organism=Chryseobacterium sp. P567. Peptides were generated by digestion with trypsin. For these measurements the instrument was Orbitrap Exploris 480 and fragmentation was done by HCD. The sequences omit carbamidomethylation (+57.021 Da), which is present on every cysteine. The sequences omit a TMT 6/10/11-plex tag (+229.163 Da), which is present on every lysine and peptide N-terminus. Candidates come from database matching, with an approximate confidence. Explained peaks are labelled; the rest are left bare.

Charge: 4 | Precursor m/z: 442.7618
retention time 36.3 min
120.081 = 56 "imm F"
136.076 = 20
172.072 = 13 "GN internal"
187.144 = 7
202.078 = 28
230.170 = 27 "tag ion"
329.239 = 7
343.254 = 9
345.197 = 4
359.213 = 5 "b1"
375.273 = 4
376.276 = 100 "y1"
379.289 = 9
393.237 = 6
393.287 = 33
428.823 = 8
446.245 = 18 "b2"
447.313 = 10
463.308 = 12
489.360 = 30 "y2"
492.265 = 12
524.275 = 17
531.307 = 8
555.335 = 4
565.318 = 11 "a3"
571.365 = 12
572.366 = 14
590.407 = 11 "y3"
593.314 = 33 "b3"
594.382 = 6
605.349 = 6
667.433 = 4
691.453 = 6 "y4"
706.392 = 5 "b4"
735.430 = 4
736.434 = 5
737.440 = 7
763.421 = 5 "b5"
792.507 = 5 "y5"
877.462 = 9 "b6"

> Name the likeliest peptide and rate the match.
ESFIGNVTTTLK
How sure: very high, 99%

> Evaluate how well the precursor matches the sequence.
The expected m/z is 442.7619, making the error -0.2 ppm.

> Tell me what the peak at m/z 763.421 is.
m/z 763.421 corresponds to b5, i.e. the first 5 residues (ESFIG), charge 1+.

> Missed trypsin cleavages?
None were missed.

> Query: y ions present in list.
y1, y2, y3, y4 and y5.